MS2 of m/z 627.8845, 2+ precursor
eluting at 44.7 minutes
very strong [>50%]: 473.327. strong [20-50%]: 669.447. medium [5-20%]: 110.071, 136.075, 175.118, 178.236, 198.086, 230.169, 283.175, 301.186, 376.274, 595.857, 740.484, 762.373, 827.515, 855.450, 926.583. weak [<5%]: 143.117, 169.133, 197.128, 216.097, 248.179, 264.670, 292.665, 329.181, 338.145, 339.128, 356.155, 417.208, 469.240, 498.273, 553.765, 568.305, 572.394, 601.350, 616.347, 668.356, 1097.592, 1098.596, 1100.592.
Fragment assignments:
169.133  int(PV-28)
197.128  int(PV)
198.086  b3-18
216.097  b3
230.169  intact tag
301.186  a4
329.181  b4
376.274  y1
473.327  y2
568.305  b7-18
572.394  y3
669.447  y4
740.484  y5
827.515  y6
926.583  y7
Putative IDs:
- GTGIVSAPVPK(tmt): very high
Theoretical neutral mass: 1253.7546 Da
Precursor error: -0.1 ppm
Matched intensity: 64%
Backbone bonds with an ion: 8 of 10
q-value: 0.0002
Taxon: Felis catus
Neutral mass: 1253.754 Da
Order not shown by the fragments: G1-G3

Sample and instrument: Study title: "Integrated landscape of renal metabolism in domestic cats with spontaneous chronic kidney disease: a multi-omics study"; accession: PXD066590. The sample derives from Felis catus. Sample details: material: kidney cortex. The digest was prepared with trypsin. Measurements were performed with Orbitrap Fusion Lumos as the instrument.